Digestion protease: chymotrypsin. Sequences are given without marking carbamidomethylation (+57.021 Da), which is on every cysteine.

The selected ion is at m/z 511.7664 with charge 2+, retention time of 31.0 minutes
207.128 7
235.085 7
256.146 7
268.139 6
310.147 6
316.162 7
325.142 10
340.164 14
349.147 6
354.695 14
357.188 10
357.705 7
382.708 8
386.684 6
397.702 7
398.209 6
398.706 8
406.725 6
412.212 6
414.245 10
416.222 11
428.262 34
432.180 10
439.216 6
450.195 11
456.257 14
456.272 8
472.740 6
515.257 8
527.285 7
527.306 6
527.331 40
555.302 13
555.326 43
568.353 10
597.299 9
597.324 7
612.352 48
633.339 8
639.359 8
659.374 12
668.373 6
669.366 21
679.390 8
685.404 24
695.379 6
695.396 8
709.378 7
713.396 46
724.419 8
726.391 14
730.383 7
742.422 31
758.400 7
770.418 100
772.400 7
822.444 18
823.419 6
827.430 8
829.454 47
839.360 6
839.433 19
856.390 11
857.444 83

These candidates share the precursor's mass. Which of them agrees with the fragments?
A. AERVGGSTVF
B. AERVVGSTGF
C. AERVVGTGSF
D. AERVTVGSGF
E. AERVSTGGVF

C - AERVVGTGSF.

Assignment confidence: firm, 99%
Fragment assignments:
340.164	b(3)-NH3
357.188	b(3)
428.262	a(4)
450.195	y(5)-H2O
456.257	b(4)
527.331	a(5)
555.326	b(5)
612.352	b(6)
685.404	a(7)
695.379	b(7)-H2O
713.396	b(7)
742.422	a(8)
770.418	b(8)
822.444	y(8)
829.454	a(9)
839.433	b(9)-H2O
857.444	b(9)